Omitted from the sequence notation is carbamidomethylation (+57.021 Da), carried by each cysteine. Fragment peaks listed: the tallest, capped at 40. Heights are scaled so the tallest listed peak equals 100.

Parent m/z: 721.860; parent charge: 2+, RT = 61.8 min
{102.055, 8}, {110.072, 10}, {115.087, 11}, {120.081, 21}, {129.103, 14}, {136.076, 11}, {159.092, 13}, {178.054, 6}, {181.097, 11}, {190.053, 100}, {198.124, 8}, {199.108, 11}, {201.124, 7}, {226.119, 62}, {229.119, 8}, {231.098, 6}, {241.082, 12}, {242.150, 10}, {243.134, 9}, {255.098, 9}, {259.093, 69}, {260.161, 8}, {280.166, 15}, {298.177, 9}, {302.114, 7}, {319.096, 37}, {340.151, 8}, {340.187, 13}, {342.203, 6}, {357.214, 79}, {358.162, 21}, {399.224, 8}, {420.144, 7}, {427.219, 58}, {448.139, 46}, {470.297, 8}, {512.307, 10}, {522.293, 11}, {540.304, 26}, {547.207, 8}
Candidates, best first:
1. (+42.01)-M(+15.99)EEVPTVELPQI (prob. 99%)
Modifications: acetylation on the N-terminus and oxidation on M1
Molecular formula: C63H103N13O23S
Share of listed intensity explained: 61%
Cleavages seen: 7 of 11
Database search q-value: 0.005
Neutral mass: 1441.705 Da
Stretches of unproven order: P5-E8, Q11-I12
Peak assignments: 102.055 [E immonium]; 190.053 [b1]; 242.150 [y2-H2O]; 243.134 [y2-NH3]; 255.098 [b2-CH4SO]; 260.161 [y2]; 280.166 [VPT-H2O internal]; 298.177 [VPT internal]; 319.096 [b2]; 340.151 [EEV-H2O internal]; 340.187 [y3-NH3]; 342.203 [VEL internal]; 357.214 [y3]; 358.162 [EEV internal]; 420.144 [a3]; 427.219 [EVPT internal]; 448.139 [b3]; 470.297 [y4]; 540.304 [PTVEL internal]; 547.207 [b4]

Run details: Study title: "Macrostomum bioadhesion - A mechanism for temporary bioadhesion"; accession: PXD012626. Sample species: Macrostomum lignano. The sample: strain: DV1; material: tail tissue; extract: deglycosylated. Proteins were digested with Lys-N. Setup: Q Exactive, HCD.